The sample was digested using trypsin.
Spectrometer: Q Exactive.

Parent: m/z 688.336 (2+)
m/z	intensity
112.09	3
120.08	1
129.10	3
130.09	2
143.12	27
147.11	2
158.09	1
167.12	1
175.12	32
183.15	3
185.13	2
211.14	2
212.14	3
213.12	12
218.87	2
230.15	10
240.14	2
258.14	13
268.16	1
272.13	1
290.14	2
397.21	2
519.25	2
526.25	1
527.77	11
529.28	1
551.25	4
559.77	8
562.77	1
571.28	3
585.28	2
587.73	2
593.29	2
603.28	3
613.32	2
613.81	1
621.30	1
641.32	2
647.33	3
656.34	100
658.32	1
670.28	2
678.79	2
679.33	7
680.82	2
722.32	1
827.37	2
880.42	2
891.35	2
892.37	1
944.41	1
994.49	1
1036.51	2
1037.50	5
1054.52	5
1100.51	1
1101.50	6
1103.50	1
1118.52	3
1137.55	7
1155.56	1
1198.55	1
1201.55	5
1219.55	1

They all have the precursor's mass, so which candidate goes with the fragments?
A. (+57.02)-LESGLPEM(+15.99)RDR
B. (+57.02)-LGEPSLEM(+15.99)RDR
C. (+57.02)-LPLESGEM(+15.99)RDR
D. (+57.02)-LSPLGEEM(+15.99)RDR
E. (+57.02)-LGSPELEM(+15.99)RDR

Answer: D
Counting the matched b and y ions gives 6 for A, 6 for B, 7 for C, 9 for D and 6 for E.

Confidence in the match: 0.85
What each peak is:
112.09  immonium R-NH3
143.12  a1
158.09  y1-NH3
175.12  y1
230.15  a2
240.14  b2-H2O
258.14  b2
268.16  int(PLG)
272.13  y2-H2O
290.14  y2
397.21  int(PLGE)
526.25  int(PLGEE)
527.77  y9-CH4SO 2+
529.28  y4-CH4SO
551.25  y9-NH3 2+
559.77  y9 2+
571.28  y10-CH4SO 2+
593.29  y4
603.28  y10 2+
656.34  parent-CH4SO 2+
658.32  y5-CH4SO
679.33  parent-H2O 2+
722.32  y5
1054.52  y9-CH4SO
1100.51  y9-H2O
1101.50  y9-NH3
1118.52  y9
1137.55  b10-CH4SO
1201.55  b10